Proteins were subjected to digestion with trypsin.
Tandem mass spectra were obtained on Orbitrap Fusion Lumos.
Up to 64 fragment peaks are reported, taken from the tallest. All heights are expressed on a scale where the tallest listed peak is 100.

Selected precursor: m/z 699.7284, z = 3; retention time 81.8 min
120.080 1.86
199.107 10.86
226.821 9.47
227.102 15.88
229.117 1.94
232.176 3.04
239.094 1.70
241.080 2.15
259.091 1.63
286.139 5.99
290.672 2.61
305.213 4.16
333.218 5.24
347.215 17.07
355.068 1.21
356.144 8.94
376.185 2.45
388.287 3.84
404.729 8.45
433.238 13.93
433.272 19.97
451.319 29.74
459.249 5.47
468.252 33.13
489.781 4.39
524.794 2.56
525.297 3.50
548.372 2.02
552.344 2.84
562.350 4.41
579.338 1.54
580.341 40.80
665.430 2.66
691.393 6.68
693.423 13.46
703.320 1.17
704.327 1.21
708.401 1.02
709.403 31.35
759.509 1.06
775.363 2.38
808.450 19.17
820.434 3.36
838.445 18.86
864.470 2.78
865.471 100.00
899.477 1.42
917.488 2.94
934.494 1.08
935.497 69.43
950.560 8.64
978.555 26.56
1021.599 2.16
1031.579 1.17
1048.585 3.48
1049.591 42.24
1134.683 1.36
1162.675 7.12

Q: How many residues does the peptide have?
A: Number of residues: 13.

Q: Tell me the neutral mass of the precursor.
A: Computed: 2096.163 Da. Method: (m/z − 1.00728) × 3.

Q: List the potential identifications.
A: (tmtpro)-QFIDGLALPEEEK(tmtpro) (almost certain)

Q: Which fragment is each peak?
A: 451.32 = y1, 709.40 = y3, 838.45 = y4, 935.50 = y5, 468.25 = y5++, 1048.59 = y6, 524.79 = y6++, 433.27 = b1, 580.34 = b2, 693.42 = b3, 808.45 = b4, 865.47 = b5, 978.56 = b6, 1049.59 = b7, 1162.68 = b8, 562.35 = y2-H2O, 691.39 = y3-H2O, 820.43 = y4-H2O, 917.49 = y5-H2O, 459.25 = y5-H2O++, 1031.58 = b7-H2O, 552.34 = a2, 665.43 = a3, 950.56 = a6, 1021.60 = a7, 1134.68 = a8, 199.11 = int(PE-CO), 227.10 = int(PE), 229.12 = int(ID), 241.08 = int(EE-H2O), 259.09 = int(EE), 286.14 = int(IDG), 356.14 = int(PEE), 376.19 = int(FID), 120.08 = imm F, 305.21 = whole tag

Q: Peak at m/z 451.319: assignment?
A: m/z: 451.319 | Ion: y1 | Description: the last residue (K), charge 1+

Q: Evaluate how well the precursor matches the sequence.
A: The theoretical value, m/z 699.7290, yields a relative error of -0.8 ppm.